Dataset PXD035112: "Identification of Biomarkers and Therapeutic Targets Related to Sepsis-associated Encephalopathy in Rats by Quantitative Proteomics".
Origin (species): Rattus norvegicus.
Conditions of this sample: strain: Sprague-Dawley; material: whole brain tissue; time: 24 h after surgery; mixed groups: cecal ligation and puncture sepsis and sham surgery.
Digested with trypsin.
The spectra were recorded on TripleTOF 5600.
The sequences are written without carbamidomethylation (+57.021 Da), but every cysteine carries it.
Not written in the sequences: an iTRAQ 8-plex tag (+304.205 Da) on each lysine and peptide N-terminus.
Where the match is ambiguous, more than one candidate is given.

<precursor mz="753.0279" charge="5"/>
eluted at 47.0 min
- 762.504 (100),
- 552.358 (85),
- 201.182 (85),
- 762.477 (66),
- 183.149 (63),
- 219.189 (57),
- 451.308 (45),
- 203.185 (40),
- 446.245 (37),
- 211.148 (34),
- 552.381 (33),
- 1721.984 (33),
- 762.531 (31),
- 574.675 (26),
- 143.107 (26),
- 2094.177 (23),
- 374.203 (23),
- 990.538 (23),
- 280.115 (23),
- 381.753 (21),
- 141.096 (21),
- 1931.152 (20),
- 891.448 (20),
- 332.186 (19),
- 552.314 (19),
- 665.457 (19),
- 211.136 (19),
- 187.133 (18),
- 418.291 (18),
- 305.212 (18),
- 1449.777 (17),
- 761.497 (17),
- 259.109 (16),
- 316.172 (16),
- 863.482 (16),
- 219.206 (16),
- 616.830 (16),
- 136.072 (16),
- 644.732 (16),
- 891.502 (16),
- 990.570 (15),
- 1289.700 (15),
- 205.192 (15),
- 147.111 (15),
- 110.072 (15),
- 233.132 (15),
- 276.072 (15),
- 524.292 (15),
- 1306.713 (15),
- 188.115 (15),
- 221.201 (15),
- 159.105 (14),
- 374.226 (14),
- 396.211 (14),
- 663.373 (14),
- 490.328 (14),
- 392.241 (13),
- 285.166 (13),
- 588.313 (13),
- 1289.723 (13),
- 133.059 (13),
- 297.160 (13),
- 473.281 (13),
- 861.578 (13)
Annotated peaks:
mz,ion
305.21,cleaved tag
332.19,b(3)²⁺
381.75,y(4)²⁺
392.24,b(1)
446.25,b(5)²⁺
552.31,b(7)²⁺
552.36,y(2)
574.68,b(10)³⁺
663.37,b(3)
665.46,y(3)
762.50,y(4)
861.58,y(5)
990.54,b(6)
1289.70,b(9)
1721.98,b(10)
Sequence: SRDVEVLEGKPIYVDCFGNLVPLTK (90%)
Modified residues: only the fixed ones; Molecular formula: C149[13C]21H278N41[15N]3O48S; Monoisotopic mass: 3760.1001 Da; Error: +0.8 ppm; Intensity explained: 29%; Bond coverage: 11 of 24; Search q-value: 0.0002; Precursor neutral mass: 3760.103 Da; Residues whose order the peaks leave open: R2-D3, V4-E5, E8-G9, P11-L20, T24-K25